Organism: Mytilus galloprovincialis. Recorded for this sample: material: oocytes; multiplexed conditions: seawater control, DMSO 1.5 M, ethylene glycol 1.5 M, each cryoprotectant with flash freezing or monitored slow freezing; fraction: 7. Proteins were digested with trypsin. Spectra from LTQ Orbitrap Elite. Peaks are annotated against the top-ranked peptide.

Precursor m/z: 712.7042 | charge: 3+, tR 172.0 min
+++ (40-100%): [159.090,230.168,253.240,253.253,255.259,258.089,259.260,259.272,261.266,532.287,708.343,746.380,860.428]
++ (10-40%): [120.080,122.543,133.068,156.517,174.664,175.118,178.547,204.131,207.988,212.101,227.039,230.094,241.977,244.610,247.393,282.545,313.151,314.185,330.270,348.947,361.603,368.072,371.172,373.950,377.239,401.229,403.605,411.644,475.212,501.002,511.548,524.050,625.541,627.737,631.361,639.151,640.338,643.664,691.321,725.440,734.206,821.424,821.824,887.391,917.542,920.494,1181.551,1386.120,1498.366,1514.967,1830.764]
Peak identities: immonium W at 159.09; y1 at 175.12; whole tag at 230.17; int LPC(cam) at 371.17; b3 at 532.29; b4 at 631.36; y5-NH3 at 691.32; y5 at 708.34; b5 at 746.38; y6 at 821.42; b6 at 860.43; y7 at 920.49
Proposed peptide: (tmt)-STNVDNWGLVLPC(cam)LYR
Probability correct: 99%
Explained intensity: 33%
Bonds covered: 8 of 15
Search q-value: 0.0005
Protein's organism: Mytilus galloprovincialis
Measured neutral mass: 2135.091 Da
Order taken from the database: S1-N3, W7-L9, P12-Y15